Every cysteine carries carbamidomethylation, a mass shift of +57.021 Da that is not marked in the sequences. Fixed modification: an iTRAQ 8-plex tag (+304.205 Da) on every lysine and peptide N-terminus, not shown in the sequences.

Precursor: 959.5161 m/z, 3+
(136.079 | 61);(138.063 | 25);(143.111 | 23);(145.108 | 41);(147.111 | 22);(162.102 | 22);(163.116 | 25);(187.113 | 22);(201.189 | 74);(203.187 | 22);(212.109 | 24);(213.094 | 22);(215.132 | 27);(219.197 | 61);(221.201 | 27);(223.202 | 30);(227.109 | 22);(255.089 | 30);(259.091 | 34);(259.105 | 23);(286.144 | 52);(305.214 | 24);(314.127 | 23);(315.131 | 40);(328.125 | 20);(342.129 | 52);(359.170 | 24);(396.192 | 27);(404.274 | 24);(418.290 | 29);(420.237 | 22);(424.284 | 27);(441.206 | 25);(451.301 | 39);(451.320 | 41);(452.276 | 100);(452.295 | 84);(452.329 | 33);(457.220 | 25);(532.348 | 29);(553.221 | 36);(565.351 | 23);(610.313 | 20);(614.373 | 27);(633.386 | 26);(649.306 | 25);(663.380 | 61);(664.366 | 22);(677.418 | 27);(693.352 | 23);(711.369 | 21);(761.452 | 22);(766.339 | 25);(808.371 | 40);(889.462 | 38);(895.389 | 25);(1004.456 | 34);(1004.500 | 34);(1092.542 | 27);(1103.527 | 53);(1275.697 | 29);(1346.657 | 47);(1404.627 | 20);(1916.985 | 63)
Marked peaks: {"intact tag": 305.214, "a1": 424.284, "y1": 451.320, "b1": 452.276, "b3": 663.380, "y3": 761.452, "b5": 889.462, "b6": 1004.500, "y8": 1275.697, "b9": 1346.657}
Match: FPNPEDVNEAAIGDLQTFYK
Estimated confidence: high, 90%
Modifications: only the fixed ones; Molecular formula: C117[13C]14H198N30[15N]2O40; Mass error: +14.3 ppm; Bond coverage: 8 of 19; Measured neutral mass: 2875.526 Da; Order not shown by the fragments: P2-N3, P4-E5, V7-E9, A10-I12, G13-T17, F18-Y19

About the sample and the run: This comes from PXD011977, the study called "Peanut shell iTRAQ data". The sample derives from Arachis hypogaea. Experimental condition: run type: fraction series; material: shell; extract: high-pH reversed-phase peptide fraction; itraq channels: mixed treatment conditions. Protease for the digest: trypsin. Spectra from TripleTOF 5600.